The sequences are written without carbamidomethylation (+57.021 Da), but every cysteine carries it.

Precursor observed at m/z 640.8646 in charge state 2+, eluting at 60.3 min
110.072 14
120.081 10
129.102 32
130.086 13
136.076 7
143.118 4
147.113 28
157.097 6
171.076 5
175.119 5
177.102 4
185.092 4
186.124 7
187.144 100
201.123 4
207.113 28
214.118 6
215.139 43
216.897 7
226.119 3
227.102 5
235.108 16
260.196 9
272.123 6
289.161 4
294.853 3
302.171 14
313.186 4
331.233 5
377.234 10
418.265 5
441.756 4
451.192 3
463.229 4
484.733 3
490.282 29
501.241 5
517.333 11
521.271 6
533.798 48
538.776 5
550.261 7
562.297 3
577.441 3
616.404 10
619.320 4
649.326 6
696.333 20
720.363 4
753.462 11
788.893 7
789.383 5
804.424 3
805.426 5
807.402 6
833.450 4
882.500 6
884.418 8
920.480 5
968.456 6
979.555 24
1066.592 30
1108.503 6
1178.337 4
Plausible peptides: {"TISPEHVVSALK": "confident, 99%"}
Modified residues: none | Formula: C57H97N15O18 | Calculated mass: 1279.7136 Da | Share of listed intensity explained: 67% | Backbone bonds with an ion: 10 of 11 | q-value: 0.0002 | From protein: Histone-fold-containing protein (A0A0F7SE69) | Residues: 84-95 | Organism: Phaffia rhodozyma | Measured neutral mass: 1279.715 Da
Identified fragments:
m/z 147.113: y(1)
m/z 260.196: y(2)
m/z 331.233: y(3)
m/z 418.265: y(4)
m/z 517.333: y(5)
m/z 616.404: y(6)
m/z 753.462: y(7)
m/z 377.234: y(7) 2+
m/z 882.500: y(8)
m/z 441.756: y(8) 2+
m/z 979.555: y(9)
m/z 490.282: y(9) 2+
m/z 1066.592: y(10)
m/z 533.798: y(10) 2+
m/z 215.139: b(2)
m/z 302.171: b(3)
m/z 129.102: y(1)-H2O
m/z 130.086: y(1)-NH3
m/z 187.144: a(2)
m/z 157.097: internal SP-CO
m/z 185.092: internal SP
m/z 201.123: internal IS
m/z 227.102: internal PE
m/z 451.192: internal SPEH
m/z 463.229: internal PEHV
m/z 562.297: internal PEHVV
m/z 649.326: internal PEHVVS
m/z 110.072: immonium H

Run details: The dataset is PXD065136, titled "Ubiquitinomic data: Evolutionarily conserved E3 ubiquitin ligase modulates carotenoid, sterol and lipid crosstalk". The sample analysed here came from Phaffia rhodozyma. Recorded for this sample: strain: CBS 6938; material: cells; time: 12 h culture; extract: K-ε-GG ubiquitin remnant peptide enrichment. Digestion enzyme: trypsin. These are HCD spectra acquired on Q Exactive HF-X.